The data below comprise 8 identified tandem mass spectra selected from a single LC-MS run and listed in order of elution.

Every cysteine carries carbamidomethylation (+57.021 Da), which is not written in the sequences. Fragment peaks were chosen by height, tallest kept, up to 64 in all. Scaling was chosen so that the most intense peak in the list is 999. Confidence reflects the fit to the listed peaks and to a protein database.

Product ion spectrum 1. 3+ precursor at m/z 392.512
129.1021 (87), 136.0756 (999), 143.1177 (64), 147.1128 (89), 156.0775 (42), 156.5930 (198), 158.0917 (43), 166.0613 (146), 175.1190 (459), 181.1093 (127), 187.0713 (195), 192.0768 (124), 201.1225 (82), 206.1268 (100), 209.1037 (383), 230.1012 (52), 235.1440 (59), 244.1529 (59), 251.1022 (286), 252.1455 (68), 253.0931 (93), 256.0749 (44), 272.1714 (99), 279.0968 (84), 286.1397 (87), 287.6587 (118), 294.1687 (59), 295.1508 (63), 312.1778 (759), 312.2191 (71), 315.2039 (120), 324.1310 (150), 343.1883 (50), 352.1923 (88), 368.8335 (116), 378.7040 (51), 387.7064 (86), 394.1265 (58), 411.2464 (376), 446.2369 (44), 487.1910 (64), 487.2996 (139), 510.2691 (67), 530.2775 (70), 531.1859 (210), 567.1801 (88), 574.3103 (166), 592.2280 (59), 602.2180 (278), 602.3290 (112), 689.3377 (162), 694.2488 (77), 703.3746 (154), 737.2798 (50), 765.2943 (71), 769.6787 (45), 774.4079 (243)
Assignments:
175.12  y1
312.18  y2
156.59  y2++
411.25  y3
206.13  y3++
574.31  y4
287.66  y4++
689.34  y5
368.83  y8+++
209.10  b2
324.13  b3
487.19  b4
602.22  b5
158.09  y1-NH3
294.17  y2-H2O
295.15  y2-NH3
181.11  a2
251.10  internal-DY-CO
253.09  internal-HD
279.10  internal-DY
394.13  internal-DYD
531.19  internal-HDYD
136.08  immonium Y
Call: AHDYDYVHR (confidence 99%)
Modifications: none
Matched intensity: 64%
Species: Escherichia coli
Peptide ends: one end was not made by the enzyme
Order not shown by the fragments: none

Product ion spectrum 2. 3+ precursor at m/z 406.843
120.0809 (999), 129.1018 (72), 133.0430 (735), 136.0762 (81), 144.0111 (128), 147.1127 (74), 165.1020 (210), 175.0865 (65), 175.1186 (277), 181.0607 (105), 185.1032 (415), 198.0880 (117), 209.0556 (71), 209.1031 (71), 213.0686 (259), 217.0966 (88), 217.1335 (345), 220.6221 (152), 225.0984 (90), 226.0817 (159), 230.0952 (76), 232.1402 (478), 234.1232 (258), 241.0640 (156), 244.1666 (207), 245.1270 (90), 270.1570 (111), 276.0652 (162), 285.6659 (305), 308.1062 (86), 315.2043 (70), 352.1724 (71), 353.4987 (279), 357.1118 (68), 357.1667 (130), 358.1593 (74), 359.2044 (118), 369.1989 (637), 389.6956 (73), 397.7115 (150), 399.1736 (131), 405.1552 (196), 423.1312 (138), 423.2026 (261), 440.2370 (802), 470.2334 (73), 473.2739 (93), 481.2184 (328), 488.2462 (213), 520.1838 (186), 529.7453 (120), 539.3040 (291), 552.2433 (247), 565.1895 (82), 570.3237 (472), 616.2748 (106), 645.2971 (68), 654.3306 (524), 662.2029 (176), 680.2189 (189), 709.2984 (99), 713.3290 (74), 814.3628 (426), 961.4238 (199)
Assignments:
175.12  y1
232.14  y2
369.20  y3
185.10  y3++
440.24  y4
220.62  y4++
539.30  y5
270.16  y5++
654.33  y6
814.36  y7
961.42  y8
481.22  y8++
529.75  y9++
353.50  y9+++
405.16  b3
565.19  b4
680.22  b5
352.17  y3-NH3
399.17  y7-NH3++
662.20  b5-H2O
133.04  a1
230.10  a2
209.10  internal-AH
217.13  internal-PF-CO
245.13  internal-PF
276.07  internal-CD
308.11  internal-FC
423.13  internal-FCD
520.18  internal-PFCD
120.08  immonium F
Call: CPFCDVAHGR (confidence 99%)
Modifications: only the fixed ones
Matched intensity: 64%
Species: Escherichia coli
Order not shown by the fragments: none

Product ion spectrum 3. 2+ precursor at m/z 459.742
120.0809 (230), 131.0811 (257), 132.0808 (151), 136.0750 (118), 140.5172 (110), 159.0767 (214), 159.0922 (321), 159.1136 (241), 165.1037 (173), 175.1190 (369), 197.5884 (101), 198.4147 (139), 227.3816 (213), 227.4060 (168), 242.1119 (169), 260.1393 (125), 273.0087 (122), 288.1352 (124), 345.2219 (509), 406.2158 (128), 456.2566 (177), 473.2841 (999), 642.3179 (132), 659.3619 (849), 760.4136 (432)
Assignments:
175.12  y1
345.22  y3
473.28  y4
659.36  y5
760.41  y6
159.08  b2
456.26  y4-NH3
242.11  b3-H2O
131.08  a2
260.14  internal-TW-CO
288.14  internal-TW
159.09  immonium W
Call: ASTWQGIR (confidence 99%)
Modifications: none
Matched intensity: 69%
Species: Escherichia coli
Peptide ends: one end was not made by the enzyme
Order not shown by the fragments: A1-S2, G6-I7

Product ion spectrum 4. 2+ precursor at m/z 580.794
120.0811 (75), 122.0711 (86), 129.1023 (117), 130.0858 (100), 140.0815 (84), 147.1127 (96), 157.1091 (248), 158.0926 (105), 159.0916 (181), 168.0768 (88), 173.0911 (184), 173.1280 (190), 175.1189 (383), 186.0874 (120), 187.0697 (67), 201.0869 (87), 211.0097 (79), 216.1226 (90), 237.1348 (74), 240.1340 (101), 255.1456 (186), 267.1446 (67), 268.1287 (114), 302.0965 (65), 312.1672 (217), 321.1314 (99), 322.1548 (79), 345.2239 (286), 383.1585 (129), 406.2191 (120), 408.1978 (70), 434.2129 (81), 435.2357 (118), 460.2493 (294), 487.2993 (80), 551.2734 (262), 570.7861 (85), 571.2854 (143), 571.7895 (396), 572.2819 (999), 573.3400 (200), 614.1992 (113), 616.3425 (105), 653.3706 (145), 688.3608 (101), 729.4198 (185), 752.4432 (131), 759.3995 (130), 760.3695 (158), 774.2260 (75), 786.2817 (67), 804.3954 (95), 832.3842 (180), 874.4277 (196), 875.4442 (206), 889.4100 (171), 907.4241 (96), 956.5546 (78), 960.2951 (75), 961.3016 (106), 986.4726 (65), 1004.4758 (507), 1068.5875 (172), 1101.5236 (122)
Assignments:
175.12  y1
760.37  y6
907.42  y7
1004.48  y8
832.38  b6
889.41  b7
986.47  b8
157.11  y1-H2O
158.09  y1-NH3
255.15  y2-NH3
312.17  y3-NH3
237.13  b2-NH3
804.40  a6
571.79  precursor-H2O++
572.28  precursor-NH3++
120.08  immonium F
159.09  immonium W
Call: RPFNWMGPR (confidence 99%)
Modifications: none
Matched intensity: 42%
Species: Escherichia coli
Peptide ends: one end was not made by the enzyme
Order not shown by the fragments: N4-M6

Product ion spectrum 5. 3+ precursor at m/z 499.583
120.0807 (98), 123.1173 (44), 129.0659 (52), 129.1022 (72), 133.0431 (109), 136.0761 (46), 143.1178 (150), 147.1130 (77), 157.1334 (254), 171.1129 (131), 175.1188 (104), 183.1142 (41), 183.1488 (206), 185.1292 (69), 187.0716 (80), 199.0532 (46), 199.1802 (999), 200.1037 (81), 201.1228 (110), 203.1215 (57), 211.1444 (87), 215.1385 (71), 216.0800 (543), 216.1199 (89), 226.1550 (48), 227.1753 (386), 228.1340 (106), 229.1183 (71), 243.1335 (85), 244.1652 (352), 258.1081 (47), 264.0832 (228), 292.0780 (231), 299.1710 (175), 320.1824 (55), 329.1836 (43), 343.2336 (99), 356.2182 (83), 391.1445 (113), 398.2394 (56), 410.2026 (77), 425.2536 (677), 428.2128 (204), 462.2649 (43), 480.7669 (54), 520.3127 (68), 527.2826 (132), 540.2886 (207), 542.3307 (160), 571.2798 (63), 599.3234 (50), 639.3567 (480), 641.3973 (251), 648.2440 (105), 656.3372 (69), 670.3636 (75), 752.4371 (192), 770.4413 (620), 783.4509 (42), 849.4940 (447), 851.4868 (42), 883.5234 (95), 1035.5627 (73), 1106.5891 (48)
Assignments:
175.12  y1
425.25  y3
540.29  y4
639.36  y5
320.18  y5++
752.44  y6
849.49  y7
1035.56  y9
1106.59  y10
292.08  b2
391.14  b3
648.24  b6
480.77  y8-H2O++
133.04  a1
264.08  a2
228.13  internal-VAG
258.11  internal-AGE
Call: CMVAGEPIVDHIR (confidence 99%)
Modifications: only the fixed ones
Matched intensity: 33%
Species: Escherichia coli
Peptide ends: one end was not made by the enzyme
Order not shown by the fragments: C1-M2, G5-E6, H11-I12

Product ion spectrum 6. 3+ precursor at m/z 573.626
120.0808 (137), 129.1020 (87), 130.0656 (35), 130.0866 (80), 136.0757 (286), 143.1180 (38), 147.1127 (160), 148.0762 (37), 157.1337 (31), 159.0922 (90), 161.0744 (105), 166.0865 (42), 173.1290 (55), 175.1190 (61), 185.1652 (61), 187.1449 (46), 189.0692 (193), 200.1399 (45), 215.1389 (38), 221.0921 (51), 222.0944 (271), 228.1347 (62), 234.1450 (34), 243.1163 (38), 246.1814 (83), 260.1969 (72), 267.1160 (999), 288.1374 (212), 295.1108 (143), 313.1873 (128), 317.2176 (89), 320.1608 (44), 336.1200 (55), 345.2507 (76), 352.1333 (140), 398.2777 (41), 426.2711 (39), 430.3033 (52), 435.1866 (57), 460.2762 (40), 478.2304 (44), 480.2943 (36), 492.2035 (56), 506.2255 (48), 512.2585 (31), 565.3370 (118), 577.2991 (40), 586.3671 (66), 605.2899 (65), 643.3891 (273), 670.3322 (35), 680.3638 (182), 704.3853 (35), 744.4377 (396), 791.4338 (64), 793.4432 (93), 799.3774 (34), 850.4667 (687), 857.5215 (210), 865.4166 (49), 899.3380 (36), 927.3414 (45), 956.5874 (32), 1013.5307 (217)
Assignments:
147.11  y1
260.20  y2
460.28  y4
791.43  y7
215.14  b2
670.33  b6
799.38  b7
129.10  y1-H2O
130.09  y1-NH3
187.14  a2
120.08  immonium F
Call: TLHFNGEQSMIEALK picked at isotope +1 (confidence 90%)
Modifications: none
Matched intensity: 11%
Species: Escherichia coli
Order not shown by the fragments: T1-L2, H3-G6, S9-I11, E12-A13

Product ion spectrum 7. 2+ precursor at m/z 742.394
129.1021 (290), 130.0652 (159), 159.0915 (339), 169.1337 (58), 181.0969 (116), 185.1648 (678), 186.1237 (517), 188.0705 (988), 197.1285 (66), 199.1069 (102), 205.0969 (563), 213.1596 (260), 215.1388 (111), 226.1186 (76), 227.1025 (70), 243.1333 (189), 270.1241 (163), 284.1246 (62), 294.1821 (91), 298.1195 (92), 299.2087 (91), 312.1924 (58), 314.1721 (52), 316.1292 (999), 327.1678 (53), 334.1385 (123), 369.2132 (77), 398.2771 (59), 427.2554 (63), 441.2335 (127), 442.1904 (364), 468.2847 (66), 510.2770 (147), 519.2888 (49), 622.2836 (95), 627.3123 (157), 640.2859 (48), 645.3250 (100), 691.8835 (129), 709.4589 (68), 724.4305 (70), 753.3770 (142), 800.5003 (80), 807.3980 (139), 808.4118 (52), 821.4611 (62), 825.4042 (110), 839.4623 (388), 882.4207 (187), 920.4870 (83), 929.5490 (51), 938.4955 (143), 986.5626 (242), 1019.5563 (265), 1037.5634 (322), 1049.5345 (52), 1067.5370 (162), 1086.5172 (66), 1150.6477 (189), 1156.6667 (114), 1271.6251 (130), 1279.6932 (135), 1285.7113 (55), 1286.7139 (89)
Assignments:
205.10  y1
334.14  y2
645.33  y5
1086.52  y9
1271.63  y11
213.16  b2
398.28  b4
724.43  b7
839.46  b8
1037.56  b10
519.29  b10++
1150.65  b11
1279.69  b12
316.13  y2-H2O
627.31  y5-H2O
821.46  b8-H2O
1019.56  b10-H2O
510.28  b10-H2O++
185.16  a2
181.10  internal-PT-H2O
186.12  internal-GK
197.13  internal-TL-H2O
199.11  internal-PT
215.14  internal-TL
226.12  internal-PQ
243.13  internal-LE
294.18  internal-PTL-H2O
299.21  internal-LGK
312.19  internal-PTL
327.17  internal-PQT
441.23  internal-PTLE
442.19  internal-PQTD
159.09  immonium W
Call: VLGKPQTDPTLEW (confidence 99%)
Modifications: none
Matched intensity: 63%
Species: Escherichia coli
Peptide ends: one end was not made by the enzyme
Order not shown by the fragments: V1-L2, G3-K4, P5-T7, P9-T10

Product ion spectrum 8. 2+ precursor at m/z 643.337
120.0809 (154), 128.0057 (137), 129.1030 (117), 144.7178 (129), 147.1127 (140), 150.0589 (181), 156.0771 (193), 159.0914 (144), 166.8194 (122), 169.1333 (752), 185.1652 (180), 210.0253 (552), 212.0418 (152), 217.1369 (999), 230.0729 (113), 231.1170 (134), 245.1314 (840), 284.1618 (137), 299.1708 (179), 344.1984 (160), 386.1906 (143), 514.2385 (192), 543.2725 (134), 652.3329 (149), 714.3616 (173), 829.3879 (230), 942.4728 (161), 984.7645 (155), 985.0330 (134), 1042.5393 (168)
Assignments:
156.08  y1
386.19  y3
514.24  y4
714.36  y6
829.39  y7
942.47  y8
245.13  b2
344.20  b3
217.14  a2
231.12  internal-MV
Call: LMVIDSIQVMH (confidence 99%)
Modifications: none
Matched intensity: 45%
Species: Escherichia coli
Peptide ends: one end was not made by the enzyme
Order not shown by the fragments: L1-M2, S6-I7, V9-M10

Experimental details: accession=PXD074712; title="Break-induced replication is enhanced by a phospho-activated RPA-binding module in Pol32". Species in the dataset: Escherichia coli and Saccharomyces cerevisiae. The study asks whether the Pol32 subunit of DNA polymerase delta contains a phosphorylation-regulated RPA-binding module that promotes break-induced replication. Recombinant Trx-Pol32 RBM fusion protein, expressed in E. coli, was phosphorylated in vitro by different TAP-tagged yeast kinases. Phosphorylation sites were then mapped by mass spectrometry. Recorded for this sample: material: recombinant Trx-Pol32 RBM (aa 248-264) fusion protein expressed in E. coli; treatment: in vitro kinase reaction with TAP-tagged Cdc7. Enzymatic digestion was performed using trypsin. Fragment spectra were generated by HCD and measured on Orbitrap Exploris 480.